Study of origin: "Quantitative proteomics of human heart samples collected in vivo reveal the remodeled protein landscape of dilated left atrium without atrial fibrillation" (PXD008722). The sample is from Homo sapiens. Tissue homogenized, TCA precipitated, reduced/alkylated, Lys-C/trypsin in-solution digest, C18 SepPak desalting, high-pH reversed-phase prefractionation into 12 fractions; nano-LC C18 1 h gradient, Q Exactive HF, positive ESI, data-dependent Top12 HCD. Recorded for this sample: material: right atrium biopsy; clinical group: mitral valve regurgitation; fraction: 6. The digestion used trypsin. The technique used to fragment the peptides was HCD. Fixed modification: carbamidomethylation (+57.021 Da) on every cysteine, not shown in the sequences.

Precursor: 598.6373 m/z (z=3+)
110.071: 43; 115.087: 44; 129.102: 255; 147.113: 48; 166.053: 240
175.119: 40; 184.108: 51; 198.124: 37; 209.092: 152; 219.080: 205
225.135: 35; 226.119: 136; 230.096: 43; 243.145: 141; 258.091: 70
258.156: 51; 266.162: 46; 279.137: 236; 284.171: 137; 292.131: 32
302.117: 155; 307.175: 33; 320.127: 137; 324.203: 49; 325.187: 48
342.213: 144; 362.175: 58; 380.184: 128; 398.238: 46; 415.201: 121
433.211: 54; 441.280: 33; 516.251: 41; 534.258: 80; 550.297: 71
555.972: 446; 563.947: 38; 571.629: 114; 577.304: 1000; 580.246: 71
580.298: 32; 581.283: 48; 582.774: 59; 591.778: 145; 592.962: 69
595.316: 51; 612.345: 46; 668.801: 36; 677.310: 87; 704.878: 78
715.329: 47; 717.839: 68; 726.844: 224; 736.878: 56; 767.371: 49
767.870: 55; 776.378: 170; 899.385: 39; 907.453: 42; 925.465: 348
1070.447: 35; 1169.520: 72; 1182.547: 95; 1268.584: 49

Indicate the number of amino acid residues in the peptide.
Residue count: 15.

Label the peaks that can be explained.
110.071 Imm-H, 129.102 y1-H2O, 147.113 y1, 225.135 b2-H2O, 226.119 b2-NH3, 243.145 b2, 266.162 y2-H2O, 284.171 y2, 324.203 b3-H2O, 325.187 b3-NH3, 342.213 b3, 441.280 b4, 582.774 y9-H2O(2+), 591.778 y9(2+), 592.962 precursor-NH3(3+), 595.316 b6-NH3, 612.345 b6, 668.801 y11-NH3(2+), 677.310 y11(2+), 715.329 y5, 717.839 y12-H2O(2+), 726.844 y12(2+), 767.371 y13-H2O(2+), 767.870 y13-NH3(2+), 776.378 y13(2+), 907.453 y7-H2O, 925.465 y7, 1182.547 y9

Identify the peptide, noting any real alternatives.
NKVVGNPCPICRDHK
ID confidence: high